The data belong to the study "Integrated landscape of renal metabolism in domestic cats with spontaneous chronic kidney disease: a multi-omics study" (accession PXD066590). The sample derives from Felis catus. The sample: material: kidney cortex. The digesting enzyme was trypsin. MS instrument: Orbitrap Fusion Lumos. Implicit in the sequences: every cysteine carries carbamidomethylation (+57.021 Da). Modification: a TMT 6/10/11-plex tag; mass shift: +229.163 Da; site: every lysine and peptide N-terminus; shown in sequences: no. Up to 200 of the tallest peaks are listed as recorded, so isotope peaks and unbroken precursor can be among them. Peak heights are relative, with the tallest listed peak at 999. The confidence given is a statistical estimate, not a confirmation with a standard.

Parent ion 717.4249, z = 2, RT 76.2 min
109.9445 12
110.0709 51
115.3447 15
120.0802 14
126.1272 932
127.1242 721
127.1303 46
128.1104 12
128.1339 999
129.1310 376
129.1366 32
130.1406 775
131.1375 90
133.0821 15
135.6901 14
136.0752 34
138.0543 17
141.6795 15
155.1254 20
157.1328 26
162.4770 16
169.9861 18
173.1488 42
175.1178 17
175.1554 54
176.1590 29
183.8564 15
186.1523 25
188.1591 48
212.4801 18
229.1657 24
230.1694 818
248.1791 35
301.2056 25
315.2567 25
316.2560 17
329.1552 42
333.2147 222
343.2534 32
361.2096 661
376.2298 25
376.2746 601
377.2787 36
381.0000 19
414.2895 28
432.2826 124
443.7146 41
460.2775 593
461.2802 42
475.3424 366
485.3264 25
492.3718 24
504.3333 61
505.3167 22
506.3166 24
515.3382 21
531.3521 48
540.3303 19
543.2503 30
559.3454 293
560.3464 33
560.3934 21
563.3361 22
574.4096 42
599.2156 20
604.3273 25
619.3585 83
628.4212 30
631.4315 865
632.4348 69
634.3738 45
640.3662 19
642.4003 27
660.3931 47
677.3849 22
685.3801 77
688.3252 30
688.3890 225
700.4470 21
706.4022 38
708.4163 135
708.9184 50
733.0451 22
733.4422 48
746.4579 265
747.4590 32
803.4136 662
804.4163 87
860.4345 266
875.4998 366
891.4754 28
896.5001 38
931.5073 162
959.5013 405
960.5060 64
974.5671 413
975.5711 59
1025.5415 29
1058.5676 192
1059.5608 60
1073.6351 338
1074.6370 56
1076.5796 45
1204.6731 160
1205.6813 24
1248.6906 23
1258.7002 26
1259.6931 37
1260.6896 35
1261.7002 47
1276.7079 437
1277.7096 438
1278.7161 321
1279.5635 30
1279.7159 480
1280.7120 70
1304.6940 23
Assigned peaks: 376.27 -> y1 +K, 475.34 -> y2 +V, 574.41 -> y3 +V, 631.43 -> y4 +G, 746.46 -> y5 +D, 875.50 -> y6 +E, 974.57 -> y7 +V, 1073.64 -> y8 +V, 361.21 -> b1 +M, 460.28 -> b2 +V, 559.35 -> b3 +V, 688.39 -> b4 +E, 803.41 -> b5 +D, 860.43 -> b6 +G, 959.50 -> b7 +V, 1058.57 -> b8 +V, 333.21 -> a1, 432.28 -> a2, 531.35 -> a3, 660.39 -> a4, 931.51 -> a7, 708.42 -> precursor-H2O^2, 230.17 -> cleaved tag, 126.13 -> reporter ion, 127.12 -> reporter ion, 127.13 -> reporter ion, 128.13 -> reporter ion, 129.13 -> reporter ion, 129.14 -> reporter ion, 130.14 -> reporter ion, 131.14 -> reporter ion, 377.28 -> y1 13C, 461.28 -> b2 13C, 560.35 -> b3 13C, 632.43 -> y4 13C, 708.92 -> precursor-H2O^2 13C, 747.46 -> y5 13C, 804.42 -> b5 13C, 960.51 -> b7 13C, 975.57 -> y7 13C, 1074.64 -> y8 13C
Proposed sequence: MVVEDGVVK 0.99
Mods: only the fixed ones
Calculated mass: 1432.8365 Da
Error: -0.9 ppm
Protein match: Peroxiredoxin-5 (A0ABI7YRC6)
Observed mass: 1432.835 Da
Order not shown by the fragments: none